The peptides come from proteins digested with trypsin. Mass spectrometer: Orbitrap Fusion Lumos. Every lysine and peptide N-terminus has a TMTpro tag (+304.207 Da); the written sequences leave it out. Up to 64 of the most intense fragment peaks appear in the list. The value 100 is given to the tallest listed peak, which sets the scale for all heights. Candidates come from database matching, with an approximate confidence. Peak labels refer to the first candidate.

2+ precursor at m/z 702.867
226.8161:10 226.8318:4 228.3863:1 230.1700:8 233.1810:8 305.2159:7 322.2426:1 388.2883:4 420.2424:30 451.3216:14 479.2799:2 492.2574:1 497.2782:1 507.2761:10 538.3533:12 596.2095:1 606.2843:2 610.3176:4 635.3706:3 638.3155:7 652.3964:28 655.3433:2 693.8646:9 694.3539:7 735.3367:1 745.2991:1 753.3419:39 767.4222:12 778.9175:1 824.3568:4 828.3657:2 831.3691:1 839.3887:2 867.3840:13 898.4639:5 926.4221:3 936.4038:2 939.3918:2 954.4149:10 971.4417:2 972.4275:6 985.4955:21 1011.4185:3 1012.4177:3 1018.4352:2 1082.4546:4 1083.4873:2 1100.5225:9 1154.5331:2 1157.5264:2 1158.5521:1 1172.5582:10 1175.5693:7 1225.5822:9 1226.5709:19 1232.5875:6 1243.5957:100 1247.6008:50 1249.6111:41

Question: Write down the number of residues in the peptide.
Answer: 7 amino acid residues.

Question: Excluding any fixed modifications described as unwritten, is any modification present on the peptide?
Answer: No, none to report.

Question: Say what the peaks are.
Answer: 305.2159 is cleaved tag; 420.2424 is b1; 451.3216 is y1; 479.2799 is a2; 507.2761 is b2; 538.3533 is y2; 610.3176 is a3; 635.3706 is y3-17; 638.3155 is b3; 652.3964 is y3; 693.8646 is parent-18^2; 694.3539 is parent-17^2; 735.3367 is b4-18; 753.3419 is b4; 767.4222 is y4; 839.3887 is a5; 867.3840 is b5; 898.4639 is y5; 926.4221 is a6; 936.4038 is b6-18; 954.4149 is b6; 985.4955 is y6

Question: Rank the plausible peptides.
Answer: DSMDNSK (99%)

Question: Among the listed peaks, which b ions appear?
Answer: b1, b2, b3, b4, b5 and b6.

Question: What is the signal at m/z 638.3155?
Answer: The peak at m/z 638.3155 is b3: the first 3 residues (DSM), charge 1+.

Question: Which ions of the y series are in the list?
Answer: y1, y2, y3, y4, y5 and y6.